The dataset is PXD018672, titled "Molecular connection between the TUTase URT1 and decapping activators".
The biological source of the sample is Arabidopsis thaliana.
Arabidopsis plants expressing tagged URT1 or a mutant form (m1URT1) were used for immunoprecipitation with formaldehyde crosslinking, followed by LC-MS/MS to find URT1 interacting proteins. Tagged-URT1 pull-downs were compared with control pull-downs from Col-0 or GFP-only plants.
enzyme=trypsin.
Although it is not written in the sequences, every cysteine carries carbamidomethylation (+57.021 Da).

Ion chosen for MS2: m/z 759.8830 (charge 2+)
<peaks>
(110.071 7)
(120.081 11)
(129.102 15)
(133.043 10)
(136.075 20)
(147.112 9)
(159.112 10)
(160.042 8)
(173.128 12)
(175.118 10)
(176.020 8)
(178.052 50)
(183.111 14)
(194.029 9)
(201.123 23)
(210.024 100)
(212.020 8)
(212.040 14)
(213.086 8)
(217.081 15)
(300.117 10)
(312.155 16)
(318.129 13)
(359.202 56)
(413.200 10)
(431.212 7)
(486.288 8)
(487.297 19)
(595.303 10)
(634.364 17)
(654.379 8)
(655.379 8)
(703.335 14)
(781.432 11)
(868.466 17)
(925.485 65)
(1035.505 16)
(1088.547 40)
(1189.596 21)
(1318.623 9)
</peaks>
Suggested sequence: LSETYGSFFKPSR, near certain
Modifications: none
Elemental formula: C70H103N17O21
Monoisotopic mass: 1517.7514 Da
Precursor error: +0.0 ppm
Matched intensity: 59%
Cleavages seen: 11 of 12
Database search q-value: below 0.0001
Precursor neutral mass: 1517.751 Da
Order not fixed by the main ion series: P11-S12
Fragment ions:
mz,ion
120.081,F immonium
136.075,Y immonium
173.128,a2
175.118,y1
183.111,b2-H2O
201.123,b2
217.081,SE internal
300.117,SET-H2O internal
312.155,b3-H2O
318.129,SET internal
359.202,y3
413.200,b4-H2O
431.212,b4
487.297,y4
595.303,y10^2
634.364,y5
703.335,y12^2
781.432,y6
868.466,y7
925.485,y8
1088.547,y9
1189.596,y10